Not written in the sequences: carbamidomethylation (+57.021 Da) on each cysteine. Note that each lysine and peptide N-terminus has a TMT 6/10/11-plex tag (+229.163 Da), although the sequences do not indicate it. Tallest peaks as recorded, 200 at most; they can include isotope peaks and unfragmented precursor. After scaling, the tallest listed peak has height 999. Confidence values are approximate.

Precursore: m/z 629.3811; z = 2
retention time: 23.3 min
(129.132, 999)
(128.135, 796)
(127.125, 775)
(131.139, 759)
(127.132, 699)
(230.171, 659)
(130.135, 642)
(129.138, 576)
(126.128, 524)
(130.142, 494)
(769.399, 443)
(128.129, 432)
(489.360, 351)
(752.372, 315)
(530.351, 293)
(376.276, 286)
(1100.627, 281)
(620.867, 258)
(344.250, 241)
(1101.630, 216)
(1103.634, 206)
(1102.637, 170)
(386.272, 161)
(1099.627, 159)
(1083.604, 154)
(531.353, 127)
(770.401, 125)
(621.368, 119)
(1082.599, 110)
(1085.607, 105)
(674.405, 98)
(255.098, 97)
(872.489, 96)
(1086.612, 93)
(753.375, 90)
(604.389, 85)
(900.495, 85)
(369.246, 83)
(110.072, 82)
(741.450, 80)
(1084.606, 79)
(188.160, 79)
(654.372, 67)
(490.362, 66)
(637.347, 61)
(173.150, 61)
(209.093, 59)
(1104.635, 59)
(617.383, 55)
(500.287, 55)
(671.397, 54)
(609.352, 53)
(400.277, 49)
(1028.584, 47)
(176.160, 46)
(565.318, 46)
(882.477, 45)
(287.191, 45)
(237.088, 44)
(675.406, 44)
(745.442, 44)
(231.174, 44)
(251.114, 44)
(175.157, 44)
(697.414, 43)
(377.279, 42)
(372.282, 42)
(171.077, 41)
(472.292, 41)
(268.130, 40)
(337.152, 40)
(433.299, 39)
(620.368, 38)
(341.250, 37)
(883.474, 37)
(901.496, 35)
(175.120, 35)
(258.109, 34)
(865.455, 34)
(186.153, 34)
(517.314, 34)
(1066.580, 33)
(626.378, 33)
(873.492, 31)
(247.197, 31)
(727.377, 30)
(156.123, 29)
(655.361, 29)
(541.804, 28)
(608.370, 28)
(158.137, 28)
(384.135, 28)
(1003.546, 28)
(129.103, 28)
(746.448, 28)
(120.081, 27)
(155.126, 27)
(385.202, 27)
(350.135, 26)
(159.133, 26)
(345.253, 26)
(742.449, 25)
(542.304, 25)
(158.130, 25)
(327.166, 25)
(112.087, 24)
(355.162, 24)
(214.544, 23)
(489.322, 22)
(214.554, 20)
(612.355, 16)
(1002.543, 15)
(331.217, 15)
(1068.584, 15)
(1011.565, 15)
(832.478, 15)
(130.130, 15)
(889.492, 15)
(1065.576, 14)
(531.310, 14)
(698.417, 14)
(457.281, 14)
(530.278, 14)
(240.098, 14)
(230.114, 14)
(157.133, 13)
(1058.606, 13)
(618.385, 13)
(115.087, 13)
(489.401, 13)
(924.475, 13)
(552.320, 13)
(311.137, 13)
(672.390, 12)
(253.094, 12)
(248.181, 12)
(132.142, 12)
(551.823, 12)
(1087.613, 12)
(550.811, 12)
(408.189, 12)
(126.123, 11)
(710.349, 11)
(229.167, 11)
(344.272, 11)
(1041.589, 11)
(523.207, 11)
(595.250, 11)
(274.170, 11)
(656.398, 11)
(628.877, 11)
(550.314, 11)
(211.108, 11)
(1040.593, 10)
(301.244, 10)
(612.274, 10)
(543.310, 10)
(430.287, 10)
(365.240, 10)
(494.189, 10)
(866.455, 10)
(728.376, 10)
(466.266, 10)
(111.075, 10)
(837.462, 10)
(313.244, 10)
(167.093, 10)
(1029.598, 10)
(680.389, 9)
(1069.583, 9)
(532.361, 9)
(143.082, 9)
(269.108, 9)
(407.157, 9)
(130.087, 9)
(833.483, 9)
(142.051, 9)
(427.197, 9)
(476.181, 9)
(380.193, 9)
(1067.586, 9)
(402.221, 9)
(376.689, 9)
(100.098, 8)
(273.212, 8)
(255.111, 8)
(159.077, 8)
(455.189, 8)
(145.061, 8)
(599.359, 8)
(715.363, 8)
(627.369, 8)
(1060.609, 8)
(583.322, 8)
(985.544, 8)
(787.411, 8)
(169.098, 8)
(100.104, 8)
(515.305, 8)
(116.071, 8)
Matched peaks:
immonium H	110.072
immonium H isotope	111.075
tag reporter	126.123
tag reporter	126.128
tag reporter	127.125
tag reporter	127.132
tag reporter	128.129
tag reporter	128.135
tag reporter	129.132
tag reporter	129.138
tag reporter	130.130
tag reporter	130.135
tag reporter	130.142
tag reporter	131.139
tag reporter isotope	132.142
cleaved tag	230.171
cleaved tag isotope	231.174
a1	301.244
y1	376.276
y1 isotope	377.279
b5^2+	385.202
b2	430.287
a3	489.322
y2	489.360
y2 isotope	490.362
b3	517.314
y3	604.389
prec-18^2+	620.368
prec-17^2+	620.867
prec-17^2+ isotope	621.368
a4	626.378
b4	654.372
y4	741.450
y4 isotope	742.449
b5	769.399
b5 isotope	770.401
b6	882.477
b6 isotope	883.474
Call: VTSHDLK (0.80)

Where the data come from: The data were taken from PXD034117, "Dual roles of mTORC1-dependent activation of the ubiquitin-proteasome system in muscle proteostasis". This sample is of Mus musculus origin. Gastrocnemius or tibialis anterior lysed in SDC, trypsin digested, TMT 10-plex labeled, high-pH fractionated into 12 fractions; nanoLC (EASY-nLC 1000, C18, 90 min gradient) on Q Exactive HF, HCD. Experimental condition: material: skeletal muscle. Enzyme used for proteolysis: trypsin. MS instrument: Q Exactive HF.